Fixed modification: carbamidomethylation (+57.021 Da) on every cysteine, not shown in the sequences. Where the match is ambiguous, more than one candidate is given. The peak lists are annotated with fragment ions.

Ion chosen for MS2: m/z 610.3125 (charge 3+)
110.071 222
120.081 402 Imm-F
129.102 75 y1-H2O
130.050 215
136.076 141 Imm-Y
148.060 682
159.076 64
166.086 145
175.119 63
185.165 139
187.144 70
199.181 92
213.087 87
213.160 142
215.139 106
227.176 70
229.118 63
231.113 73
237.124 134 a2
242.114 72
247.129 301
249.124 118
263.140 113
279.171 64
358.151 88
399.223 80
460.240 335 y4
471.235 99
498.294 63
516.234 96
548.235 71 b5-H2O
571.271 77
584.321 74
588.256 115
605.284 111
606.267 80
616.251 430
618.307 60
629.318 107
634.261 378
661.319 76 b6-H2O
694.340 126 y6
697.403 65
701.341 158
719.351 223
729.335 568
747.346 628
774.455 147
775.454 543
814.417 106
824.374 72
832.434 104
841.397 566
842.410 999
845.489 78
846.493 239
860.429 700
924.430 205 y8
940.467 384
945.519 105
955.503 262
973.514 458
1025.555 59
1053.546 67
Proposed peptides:
1) TYTAEILITESFPSEK | 60%
2) none of these | 40%

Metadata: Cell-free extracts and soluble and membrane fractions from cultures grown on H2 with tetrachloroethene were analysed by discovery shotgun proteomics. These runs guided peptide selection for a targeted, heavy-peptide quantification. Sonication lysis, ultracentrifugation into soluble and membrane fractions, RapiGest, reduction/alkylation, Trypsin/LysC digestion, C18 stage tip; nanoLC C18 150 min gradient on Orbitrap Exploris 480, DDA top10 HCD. The proteins had been digested by trypsin. The instrument used was Orbitrap Exploris 480.